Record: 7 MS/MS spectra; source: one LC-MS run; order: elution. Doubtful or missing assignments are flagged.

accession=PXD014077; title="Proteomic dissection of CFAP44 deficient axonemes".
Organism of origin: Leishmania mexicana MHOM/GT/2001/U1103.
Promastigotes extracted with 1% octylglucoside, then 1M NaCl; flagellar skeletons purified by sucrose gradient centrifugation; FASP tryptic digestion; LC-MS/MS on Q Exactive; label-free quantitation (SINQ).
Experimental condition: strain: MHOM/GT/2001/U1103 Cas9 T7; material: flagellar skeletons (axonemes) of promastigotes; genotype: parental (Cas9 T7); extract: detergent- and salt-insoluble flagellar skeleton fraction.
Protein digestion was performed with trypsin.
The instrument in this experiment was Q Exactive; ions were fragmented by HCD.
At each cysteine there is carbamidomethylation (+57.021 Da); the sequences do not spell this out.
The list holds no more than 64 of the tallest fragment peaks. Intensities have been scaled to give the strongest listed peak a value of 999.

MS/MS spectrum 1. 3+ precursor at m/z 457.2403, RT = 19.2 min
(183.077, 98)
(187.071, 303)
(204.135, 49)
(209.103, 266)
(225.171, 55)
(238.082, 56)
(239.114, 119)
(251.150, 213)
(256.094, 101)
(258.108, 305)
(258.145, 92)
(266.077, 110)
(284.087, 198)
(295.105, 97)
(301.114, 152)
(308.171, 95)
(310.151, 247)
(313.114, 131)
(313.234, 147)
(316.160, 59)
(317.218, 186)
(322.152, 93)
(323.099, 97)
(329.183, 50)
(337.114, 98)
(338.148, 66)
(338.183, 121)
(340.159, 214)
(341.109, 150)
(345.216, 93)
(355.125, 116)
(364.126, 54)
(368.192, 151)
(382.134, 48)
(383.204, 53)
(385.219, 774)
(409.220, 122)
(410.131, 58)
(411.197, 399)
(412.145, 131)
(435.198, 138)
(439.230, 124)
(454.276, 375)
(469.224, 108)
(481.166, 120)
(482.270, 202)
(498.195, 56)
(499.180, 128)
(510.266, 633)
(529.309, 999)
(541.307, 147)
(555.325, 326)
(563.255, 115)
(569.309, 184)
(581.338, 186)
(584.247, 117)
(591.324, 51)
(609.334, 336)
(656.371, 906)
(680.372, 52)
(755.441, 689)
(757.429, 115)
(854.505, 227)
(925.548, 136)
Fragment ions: 258.108 (internal GEA), 301.114 (internal NGE), 308.171 (internal HAV), 310.151 (internal THA), 317.218 (y3), 322.152 (internal TTH-18), 340.159 (internal TTH), 409.220 (y12(3+)), 411.197 (internal TTHA), 439.230 (internal VTTH), 454.276 (y4), 498.195 (b6-18), 499.180 (b6-17), 555.325 (y5), 656.371 (y6), 755.441 (y7), 854.505 (y8), 925.548 (y9)
Likeliest peptide: SGNGEAVVTTHAVK, 99%
Calculated mass: 1368.6997 Da | Bond coverage: 8 of 13 | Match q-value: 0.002

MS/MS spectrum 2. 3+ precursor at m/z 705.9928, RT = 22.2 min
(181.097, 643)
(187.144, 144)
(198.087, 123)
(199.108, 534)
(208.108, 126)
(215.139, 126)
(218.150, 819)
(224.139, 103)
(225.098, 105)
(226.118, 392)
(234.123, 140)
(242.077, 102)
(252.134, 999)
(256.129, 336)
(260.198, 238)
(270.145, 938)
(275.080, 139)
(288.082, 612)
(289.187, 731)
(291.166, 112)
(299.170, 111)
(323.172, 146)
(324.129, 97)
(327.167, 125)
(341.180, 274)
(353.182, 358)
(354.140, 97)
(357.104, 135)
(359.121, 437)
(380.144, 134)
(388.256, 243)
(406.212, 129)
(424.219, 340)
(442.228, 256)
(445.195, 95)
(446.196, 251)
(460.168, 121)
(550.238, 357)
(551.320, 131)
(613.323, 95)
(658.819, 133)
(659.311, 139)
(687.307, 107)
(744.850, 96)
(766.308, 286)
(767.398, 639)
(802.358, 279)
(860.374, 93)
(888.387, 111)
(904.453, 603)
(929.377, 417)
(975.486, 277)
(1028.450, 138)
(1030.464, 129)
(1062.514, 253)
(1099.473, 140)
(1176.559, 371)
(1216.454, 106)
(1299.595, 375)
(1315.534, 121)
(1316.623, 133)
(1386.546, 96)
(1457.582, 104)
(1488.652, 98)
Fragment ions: no ion series assigned
Likeliest peptide: unidentified

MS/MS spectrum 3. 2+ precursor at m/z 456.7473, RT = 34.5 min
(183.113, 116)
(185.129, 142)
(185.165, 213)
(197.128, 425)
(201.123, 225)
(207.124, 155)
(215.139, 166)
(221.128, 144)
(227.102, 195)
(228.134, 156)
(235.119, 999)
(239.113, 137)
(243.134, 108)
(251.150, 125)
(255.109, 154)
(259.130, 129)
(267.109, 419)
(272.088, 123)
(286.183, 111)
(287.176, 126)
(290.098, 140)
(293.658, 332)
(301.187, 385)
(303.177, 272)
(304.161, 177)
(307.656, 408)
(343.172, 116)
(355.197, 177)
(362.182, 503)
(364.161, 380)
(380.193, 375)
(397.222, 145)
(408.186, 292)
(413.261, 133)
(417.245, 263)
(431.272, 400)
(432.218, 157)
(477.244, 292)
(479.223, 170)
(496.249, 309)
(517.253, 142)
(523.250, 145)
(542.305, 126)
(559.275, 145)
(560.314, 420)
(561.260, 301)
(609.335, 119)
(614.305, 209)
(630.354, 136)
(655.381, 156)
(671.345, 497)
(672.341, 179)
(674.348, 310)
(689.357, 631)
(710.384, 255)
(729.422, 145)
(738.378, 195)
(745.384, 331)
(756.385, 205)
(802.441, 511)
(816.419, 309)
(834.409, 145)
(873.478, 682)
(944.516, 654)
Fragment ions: 197.128 (a2), 287.176 (y4(2+)), 304.161 (y2), 417.245 (y3), 479.223 (b4-17), 496.249 (b4), 609.335 (b5), 671.345 (y5-17), 710.384 (a6), 738.378 (b6)
Likeliest peptide: (pyro)-QLDRLER, 55%; something unlisted, 45%
Probable co-eluting peptide: LGVPHELHAALEEQRK/4 at m/z 457.50, with 431.272 (y3), 560.314 (y4), 689.357 (y5), 802.441 (y6), 873.478 (y7), 944.516 (y8)

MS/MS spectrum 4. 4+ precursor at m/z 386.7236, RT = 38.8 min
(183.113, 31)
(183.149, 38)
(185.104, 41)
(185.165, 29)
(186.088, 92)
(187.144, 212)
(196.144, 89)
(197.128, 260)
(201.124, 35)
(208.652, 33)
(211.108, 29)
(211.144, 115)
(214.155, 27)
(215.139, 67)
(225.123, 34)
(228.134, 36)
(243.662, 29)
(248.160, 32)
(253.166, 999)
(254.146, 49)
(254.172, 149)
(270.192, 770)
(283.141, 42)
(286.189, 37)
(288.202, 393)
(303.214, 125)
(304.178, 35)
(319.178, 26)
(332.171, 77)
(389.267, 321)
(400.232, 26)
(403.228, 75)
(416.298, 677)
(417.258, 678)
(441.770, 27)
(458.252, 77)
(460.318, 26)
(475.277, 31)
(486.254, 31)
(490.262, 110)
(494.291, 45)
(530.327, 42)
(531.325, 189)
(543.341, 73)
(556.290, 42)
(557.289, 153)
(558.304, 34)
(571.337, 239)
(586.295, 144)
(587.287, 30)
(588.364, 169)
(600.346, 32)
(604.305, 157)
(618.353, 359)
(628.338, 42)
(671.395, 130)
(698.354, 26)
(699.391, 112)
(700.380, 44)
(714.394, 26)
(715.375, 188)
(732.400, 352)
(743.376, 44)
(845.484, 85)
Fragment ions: no ion series assigned
Likeliest peptide: unassigned

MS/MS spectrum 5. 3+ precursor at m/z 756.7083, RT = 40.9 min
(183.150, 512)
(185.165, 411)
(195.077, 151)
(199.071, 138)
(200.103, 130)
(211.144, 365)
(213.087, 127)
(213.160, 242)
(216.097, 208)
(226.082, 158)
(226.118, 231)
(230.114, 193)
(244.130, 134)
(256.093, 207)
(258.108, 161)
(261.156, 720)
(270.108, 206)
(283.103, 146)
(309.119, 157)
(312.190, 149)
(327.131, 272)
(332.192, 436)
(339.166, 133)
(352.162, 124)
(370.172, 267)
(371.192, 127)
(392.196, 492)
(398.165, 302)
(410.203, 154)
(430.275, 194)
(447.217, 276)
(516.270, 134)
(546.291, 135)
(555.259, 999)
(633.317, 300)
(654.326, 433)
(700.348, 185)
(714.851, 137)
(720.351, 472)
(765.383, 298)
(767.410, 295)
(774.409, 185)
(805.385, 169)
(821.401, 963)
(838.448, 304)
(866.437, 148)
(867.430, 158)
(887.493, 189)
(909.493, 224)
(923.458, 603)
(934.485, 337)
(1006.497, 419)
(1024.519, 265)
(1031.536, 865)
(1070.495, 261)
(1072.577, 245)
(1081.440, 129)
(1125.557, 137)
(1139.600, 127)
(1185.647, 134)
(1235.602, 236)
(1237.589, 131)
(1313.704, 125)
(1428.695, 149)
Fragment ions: no ion series assigned
Likeliest peptide: no peptide assigned
A peptide near this m/z would explain some peaks: GSENTDAALVYMNK/2 at m/z 756.85, with 261.156 (y2), 392.196 (y3), 555.259 (y4), 654.326 (y5), 767.410 (y6), 838.448 (y7), 909.493 (y8), 1024.519 (y9), 1125.557 (y10)

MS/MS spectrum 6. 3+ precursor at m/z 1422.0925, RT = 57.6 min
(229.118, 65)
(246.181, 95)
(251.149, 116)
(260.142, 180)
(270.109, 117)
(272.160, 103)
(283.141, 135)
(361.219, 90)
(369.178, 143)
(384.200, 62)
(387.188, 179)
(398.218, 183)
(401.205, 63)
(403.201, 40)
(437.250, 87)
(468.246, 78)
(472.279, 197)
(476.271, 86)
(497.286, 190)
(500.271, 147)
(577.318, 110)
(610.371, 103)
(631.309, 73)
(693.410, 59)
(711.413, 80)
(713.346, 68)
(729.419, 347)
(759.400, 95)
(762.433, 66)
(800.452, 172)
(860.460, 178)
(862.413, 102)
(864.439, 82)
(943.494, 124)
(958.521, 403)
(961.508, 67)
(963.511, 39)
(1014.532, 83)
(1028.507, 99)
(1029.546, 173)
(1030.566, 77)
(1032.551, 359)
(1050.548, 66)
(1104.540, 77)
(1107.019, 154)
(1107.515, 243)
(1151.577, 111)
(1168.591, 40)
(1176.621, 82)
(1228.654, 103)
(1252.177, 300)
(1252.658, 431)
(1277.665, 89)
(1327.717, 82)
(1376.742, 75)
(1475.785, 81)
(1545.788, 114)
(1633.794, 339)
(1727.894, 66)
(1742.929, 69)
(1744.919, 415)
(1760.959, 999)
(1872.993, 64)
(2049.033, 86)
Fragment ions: no ion series assigned
Likeliest peptide: no reliable match

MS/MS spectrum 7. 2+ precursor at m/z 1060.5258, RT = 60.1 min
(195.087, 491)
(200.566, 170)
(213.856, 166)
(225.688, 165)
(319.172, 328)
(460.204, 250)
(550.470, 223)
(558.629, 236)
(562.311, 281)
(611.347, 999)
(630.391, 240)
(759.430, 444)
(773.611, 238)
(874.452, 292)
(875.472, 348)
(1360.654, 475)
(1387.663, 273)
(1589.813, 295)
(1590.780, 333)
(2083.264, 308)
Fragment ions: no ion series assigned
Likeliest peptide: unassigned